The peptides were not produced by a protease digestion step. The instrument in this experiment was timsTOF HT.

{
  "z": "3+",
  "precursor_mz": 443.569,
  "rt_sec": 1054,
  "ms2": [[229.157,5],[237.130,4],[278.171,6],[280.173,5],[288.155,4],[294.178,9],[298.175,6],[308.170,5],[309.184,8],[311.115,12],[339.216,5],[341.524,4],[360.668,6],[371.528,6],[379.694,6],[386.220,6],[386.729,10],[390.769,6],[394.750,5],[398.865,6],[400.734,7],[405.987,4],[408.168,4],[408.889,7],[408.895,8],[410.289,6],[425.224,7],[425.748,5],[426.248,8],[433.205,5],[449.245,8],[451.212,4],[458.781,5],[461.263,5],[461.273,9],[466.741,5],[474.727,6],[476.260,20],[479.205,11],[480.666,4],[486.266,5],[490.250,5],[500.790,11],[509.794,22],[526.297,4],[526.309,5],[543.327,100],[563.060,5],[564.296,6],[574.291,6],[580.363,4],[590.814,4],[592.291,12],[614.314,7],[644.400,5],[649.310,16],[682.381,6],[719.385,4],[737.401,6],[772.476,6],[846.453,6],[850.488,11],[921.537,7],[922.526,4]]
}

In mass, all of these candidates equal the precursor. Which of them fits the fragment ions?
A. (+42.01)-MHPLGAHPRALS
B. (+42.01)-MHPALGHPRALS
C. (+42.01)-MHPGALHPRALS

B
Matched ions (b and y): 7 for A, 12 for B and 7 for C.

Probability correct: 0.99
Labelled peaks:
  543.327 y5
  737.401 y7
  850.488 y8
  425.748 y8²⁺
  921.537 y9
  461.263 y9²⁺
  509.794 y10²⁺
  311.115 b2
  408.168 b3
  479.205 b4
  592.291 b5
  649.310 b6
  526.297 y5-NH3
  719.385 y7-H2O
  500.790 y10-H2O²⁺
  433.205 b8-H2O²⁺
  451.212 a4
  564.296 a5
  308.170 internal-LGH
  476.260 internal-PALGH